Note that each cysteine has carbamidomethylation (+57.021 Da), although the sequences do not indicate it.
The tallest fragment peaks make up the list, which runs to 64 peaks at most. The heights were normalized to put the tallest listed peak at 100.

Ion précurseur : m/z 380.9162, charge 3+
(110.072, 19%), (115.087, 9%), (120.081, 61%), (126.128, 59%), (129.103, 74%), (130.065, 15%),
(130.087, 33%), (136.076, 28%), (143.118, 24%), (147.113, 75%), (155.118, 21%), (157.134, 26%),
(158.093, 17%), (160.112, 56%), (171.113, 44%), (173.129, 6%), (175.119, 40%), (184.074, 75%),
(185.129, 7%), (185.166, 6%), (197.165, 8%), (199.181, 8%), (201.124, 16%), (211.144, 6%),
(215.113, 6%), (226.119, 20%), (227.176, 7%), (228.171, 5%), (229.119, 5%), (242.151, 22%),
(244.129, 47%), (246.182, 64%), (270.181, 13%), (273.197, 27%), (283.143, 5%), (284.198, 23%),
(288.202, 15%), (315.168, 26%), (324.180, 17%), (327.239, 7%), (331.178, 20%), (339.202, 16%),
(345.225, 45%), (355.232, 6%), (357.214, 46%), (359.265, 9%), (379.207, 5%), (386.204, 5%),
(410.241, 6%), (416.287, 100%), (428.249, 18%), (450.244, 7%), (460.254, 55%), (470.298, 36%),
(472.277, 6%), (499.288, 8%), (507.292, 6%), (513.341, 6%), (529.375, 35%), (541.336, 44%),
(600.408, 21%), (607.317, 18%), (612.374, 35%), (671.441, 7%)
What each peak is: 147.11 -> y1+; 246.18 -> y2+; 359.27 -> y3+; 416.29 -> y4+; 529.38 -> y5+; 600.41 -> y6+; 671.44 -> y7+; 244.13 -> b2+; 357.21 -> b3+; 470.30 -> b4+; 541.34 -> b5+; 612.37 -> b6+; 129.10 -> y1-H2O+; 130.09 -> y1-NH3+; 228.17 -> y2-H2O+; 226.12 -> b2-H2O+; 339.20 -> b3-H2O+; 513.34 -> a5+; 242.15 -> int ALG; 270.18 -> int GLV; 284.20 -> int LGL; 355.23 -> int ALGL
Proposed peptide: KDILAALGLVK
Match confidence: secure, 99%
Alternative assignments: none
Mods: none
Calculated mass: 1139.7278 Da
Share of listed intensity explained: 46%
Protein: TMEM1 family protein (NCU02225, Q7S4G8)
Protein positions: 535-545
Order not fixed by the main ion series: K1-D2

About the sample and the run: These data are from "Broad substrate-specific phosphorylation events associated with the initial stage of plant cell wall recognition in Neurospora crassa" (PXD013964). Sample from Neurospora crassa. The sample: strain: FGSC 2489; genotype: wild type; medium: Vogel's salts, pre-grown on 2% sucrose; treatment: D-galacturonic acid + L-rhamnose; dose: 1 mM each; time: 2 minute. The protease here was trypsin. The experiment used Q Exactive as its mass spectrometer.